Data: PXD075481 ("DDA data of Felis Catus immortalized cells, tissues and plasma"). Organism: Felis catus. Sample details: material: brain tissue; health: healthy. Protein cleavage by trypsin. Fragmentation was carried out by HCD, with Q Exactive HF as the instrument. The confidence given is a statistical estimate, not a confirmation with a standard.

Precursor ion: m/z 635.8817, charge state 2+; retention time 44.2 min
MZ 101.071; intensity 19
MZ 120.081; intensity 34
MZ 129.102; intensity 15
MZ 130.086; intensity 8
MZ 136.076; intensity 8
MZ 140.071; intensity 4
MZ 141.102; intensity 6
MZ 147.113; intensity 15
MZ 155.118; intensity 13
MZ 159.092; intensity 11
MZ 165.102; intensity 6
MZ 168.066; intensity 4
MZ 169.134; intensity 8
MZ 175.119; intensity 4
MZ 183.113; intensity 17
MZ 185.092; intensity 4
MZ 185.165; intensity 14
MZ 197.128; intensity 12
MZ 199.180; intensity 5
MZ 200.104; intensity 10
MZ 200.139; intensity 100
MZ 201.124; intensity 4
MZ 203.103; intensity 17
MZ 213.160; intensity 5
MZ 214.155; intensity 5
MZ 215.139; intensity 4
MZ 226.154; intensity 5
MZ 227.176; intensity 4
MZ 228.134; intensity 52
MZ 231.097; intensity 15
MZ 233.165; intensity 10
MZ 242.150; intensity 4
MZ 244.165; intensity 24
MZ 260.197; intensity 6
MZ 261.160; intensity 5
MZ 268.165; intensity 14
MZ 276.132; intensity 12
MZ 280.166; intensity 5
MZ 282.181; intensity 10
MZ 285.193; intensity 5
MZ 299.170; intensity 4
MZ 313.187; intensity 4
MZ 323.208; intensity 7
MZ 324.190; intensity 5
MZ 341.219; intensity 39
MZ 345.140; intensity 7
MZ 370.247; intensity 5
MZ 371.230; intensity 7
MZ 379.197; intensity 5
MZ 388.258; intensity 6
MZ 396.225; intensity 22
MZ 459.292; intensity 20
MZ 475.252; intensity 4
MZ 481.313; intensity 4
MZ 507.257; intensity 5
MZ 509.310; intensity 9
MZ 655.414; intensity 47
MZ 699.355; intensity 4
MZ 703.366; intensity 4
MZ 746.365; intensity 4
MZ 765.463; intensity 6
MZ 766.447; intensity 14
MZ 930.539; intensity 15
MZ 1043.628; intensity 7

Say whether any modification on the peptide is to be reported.
None.

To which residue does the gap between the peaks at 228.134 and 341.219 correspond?
The gap equals 113.085 and corresponds to leucine or isoleucine (L/I), which has a residue mass of 113.084.

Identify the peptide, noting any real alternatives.
NLLFQPVAQLK
Posterior probability: 99%

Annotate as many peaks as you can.
imm Q 101.071
imm F 120.081
y1-H2O 129.102
y1-NH3 130.086
y1 147.113
int. PV-CO 169.134
int. PV 197.128
int. LL-CO 199.180
int. AQ 200.104
a2 200.139
int. QL-CO 214.155
int. LL 227.176
b2 228.134
int. LF-CO 233.165
int. QL 242.150
y2 260.197
int. LF 261.160
int. PVA 268.165
int. FQ 276.132
int. VAQ 299.170
int. AQL 313.187
b3-H2O 323.208
b3-NH3 324.190
b3 341.219
y3-H2O 370.247
y3-NH3 371.230
y3 388.258
int. QPVA 396.225
y4 459.292
int. PVAQL 509.310
y6 655.414
y7-NH3 766.447
y8 930.539
y9 1043.628